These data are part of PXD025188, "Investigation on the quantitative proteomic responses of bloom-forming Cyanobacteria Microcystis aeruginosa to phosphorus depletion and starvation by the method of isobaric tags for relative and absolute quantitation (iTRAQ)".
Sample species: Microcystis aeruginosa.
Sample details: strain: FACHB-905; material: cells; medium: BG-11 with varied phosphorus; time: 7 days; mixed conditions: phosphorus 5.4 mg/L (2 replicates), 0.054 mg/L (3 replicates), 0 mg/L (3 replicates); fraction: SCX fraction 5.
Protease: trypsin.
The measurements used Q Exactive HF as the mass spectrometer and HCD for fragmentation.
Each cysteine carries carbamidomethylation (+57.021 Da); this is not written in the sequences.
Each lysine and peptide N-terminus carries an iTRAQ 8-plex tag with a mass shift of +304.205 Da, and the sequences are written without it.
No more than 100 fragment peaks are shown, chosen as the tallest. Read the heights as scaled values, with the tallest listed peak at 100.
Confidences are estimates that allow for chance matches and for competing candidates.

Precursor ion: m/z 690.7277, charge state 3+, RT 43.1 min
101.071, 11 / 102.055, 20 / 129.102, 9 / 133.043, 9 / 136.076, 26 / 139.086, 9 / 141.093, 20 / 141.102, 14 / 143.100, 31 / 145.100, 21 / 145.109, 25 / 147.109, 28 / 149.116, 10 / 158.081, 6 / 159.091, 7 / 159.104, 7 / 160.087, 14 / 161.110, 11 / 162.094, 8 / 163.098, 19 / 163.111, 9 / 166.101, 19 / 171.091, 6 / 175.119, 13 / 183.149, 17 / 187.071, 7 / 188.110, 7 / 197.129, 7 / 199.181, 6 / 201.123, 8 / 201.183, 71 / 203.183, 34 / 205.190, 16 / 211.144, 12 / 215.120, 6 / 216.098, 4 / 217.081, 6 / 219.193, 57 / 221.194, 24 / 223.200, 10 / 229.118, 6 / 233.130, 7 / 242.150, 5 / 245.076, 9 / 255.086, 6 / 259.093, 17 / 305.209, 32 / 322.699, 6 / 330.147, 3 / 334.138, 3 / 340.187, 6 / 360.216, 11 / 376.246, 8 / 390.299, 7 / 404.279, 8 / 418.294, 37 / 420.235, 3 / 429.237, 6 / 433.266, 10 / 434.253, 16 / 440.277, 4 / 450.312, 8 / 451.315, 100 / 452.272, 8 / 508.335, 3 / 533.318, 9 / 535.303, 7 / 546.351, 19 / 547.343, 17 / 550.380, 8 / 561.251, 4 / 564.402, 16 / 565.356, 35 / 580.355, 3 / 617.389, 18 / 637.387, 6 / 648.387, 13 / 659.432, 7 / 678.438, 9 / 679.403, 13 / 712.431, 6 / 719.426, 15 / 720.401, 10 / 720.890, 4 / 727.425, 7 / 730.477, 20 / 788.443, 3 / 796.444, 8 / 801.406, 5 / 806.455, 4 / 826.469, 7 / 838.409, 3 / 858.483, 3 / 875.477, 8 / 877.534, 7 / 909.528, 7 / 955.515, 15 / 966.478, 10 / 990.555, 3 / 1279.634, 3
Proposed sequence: ETLASCVVDLINK, 99%
Chemical formula: C76[13C]14H156N22[15N]2O28S; Calculated monoisotopic mass: 2069.1652 Da; Precursor mass error: -1.9 ppm; Intensity explained: 21%; From protein: Protein kinase domain-containing protein (MAE_18770, B0JWL9); Location: 335-347; Neutral mass: 2069.161 Da
Fragment ions: imm. E = 102.055, imm. C(cam) = 133.043, tag ion = 305.209, b1 = 434.253, y1 = 451.315, b2 = 535.303, y2 = 565.356, b3 = 648.387, y3 = 678.438, b4 = 719.426, b5-H2O = 788.443, b5 = 806.455, b6 = 966.478, b9 = 1279.634